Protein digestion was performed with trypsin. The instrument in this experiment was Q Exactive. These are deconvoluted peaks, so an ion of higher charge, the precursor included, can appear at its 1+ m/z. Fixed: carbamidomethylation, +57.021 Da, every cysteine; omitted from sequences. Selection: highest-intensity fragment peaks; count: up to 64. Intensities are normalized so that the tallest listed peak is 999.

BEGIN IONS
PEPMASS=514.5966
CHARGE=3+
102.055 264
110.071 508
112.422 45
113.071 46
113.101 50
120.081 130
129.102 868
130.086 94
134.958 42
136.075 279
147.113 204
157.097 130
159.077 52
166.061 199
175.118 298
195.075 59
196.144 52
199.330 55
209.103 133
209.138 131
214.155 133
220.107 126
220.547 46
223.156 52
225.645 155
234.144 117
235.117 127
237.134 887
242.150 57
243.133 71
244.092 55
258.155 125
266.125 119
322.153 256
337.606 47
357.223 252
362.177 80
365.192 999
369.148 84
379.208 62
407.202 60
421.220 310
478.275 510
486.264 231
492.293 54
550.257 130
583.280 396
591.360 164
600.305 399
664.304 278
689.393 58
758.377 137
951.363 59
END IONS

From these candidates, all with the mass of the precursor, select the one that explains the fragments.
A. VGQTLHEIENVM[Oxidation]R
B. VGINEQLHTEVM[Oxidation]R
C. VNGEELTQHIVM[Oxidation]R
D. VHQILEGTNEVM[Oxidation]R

Answer: D (VHQILEGTNEVM[Oxidation]R).

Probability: 99%
Fragment assignments:
| m/z | ion |
|---|---|
| 365.192 | b3 |
| 237.134 | b2 |
| 478.275 | b4 |
| 110.071 | H immonium |
| 600.305 | y5-CH4SO |
| 421.220 | y3 |
| 175.118 | y1 |
| 664.304 | y5 |
| 102.055 | E immonium |
| 322.153 | y2 |
| 357.223 | y3-CH4SO |
| 486.264 | y4-CH4SO |
| 591.360 | b5 |
| 758.377 | y7-CH4SO |
| 214.155 | int QI-CO |
| 209.138 | a2 |
| 550.257 | y4 |
| 258.155 | y2-CH4SO |
| 266.125 | int HQ |
| 243.133 | int LE |
| 379.208 | int HQI |
| 242.150 | int QI |
| 244.092 | int NE |
| 492.293 | int HQIL |
| 159.077 | int GT |